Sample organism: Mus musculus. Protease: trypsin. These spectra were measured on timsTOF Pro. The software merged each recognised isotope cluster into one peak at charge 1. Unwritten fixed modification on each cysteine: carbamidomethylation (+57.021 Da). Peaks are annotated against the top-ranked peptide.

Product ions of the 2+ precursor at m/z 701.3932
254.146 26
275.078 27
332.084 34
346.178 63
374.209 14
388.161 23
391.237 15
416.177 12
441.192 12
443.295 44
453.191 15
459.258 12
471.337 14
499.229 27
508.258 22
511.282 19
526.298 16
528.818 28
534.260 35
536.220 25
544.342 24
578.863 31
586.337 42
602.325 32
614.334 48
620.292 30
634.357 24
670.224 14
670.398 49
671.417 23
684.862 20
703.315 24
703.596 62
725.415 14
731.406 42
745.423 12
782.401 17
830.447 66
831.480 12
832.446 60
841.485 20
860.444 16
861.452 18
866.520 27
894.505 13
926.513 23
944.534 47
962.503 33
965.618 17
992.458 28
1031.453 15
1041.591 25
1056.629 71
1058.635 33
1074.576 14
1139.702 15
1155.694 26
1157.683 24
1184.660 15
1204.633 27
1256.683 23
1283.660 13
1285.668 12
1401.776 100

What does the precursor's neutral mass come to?
Evaluating 2 × (m/z − 1.00728) gives 1400.772 Da.

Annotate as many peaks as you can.
346.18 -> b3, 443.30 -> y4, 459.26 -> b4, 528.82 -> y9 2+, 830.45 -> y7, 926.51 -> y8-NH3, 1056.63 -> y9, 1155.69 -> y10, 1184.66 -> b10

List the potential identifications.
M(ox)VVLLCNLKPAK
How sure: 0.90
Lower-ranked matches: nothing close

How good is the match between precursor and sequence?
With a calculated m/z of 701.4015, the error comes to -11.8 ppm.

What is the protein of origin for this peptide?
Aminoacyl tRNA synthase complex-interacting multifunctional protein 1 (Aimp1, P31230), residues 204 to 215.

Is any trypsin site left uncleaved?
None were missed.